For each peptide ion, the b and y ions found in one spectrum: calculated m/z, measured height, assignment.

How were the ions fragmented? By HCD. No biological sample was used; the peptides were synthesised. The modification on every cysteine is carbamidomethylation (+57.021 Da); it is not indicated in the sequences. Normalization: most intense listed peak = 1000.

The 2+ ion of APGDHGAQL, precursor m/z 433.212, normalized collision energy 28
132.102,269 y1 / 169.097,129 b2 / 260.160,54 y2 / 268.117,151 b6²⁺ / 303.635,86 b7²⁺ / 341.146,54 b4 /
367.664,215 b8²⁺ / 388.219,11 y4 / 397.693,1000 y8²⁺ / 478.204,54 b5 / 525.278,54 y5 / 535.226,226 b6 /
606.263,290 b7 / 640.305,21 y6 / 697.326,344 y7 / 734.322,344 b8 / 794.379,194 y8

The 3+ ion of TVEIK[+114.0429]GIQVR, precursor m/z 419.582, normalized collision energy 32
175.119,190 y1 / 201.123,260 b2 / 274.187,120 y2 / 330.166,90 b3 / 402.246,370 y3 / 407.748,120 y6²⁺ /
428.250,20 b7²⁺ / 464.290,50 y7²⁺ / 515.330,120 y4 / 572.352,1000 y5 / 814.489,220 y6 / 927.573,20 y7

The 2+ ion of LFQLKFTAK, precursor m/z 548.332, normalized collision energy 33
147.113,930 y1 / 218.150,200 y2 / 261.160,320 b2 / 319.198,210 y3 / 389.218,420 b3 / 418.255,180 y7²⁺ /
466.266,460 y4 / 491.790,1000 y8²⁺ / 502.302,80 b4 / 594.361,550 y5 / 707.445,830 y6 / 777.466,70 b6 /
878.513,50 b7 / 982.572,310 y8

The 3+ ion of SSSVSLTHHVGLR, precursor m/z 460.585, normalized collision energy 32
175.071,340 b2 / 175.119,240 y1 / 262.103,40 b3 / 288.203,30 y2 / 291.180,150 y5²⁺ / 345.224,300 y3 /
359.709,350 y6²⁺ / 361.172,20 b4 / 410.233,310 y7²⁺ / 444.293,320 y4 / 466.775,160 y8²⁺ / 510.291,1000 y9²⁺ /
559.825,290 y10²⁺ / 581.352,570 y5 / 603.341,440 y11²⁺ / 646.857,80 y12²⁺ / 718.411,300 y6 / 819.458,250 y7 /
932.542,40 y8 / 1019.574,120 y9

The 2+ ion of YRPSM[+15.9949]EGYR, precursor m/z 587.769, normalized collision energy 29
175.119,480 y1 / 320.172,870 b2 / 395.204,540 y3 / 419.182,130 b7²⁺ / 428.187,390 y7²⁺ / 506.237,150 y8²⁺ /
651.292,240 b5 / 780.334,260 b6 / 837.356,210 b7 / 855.367,1000 y7 / 1000.419,160 b8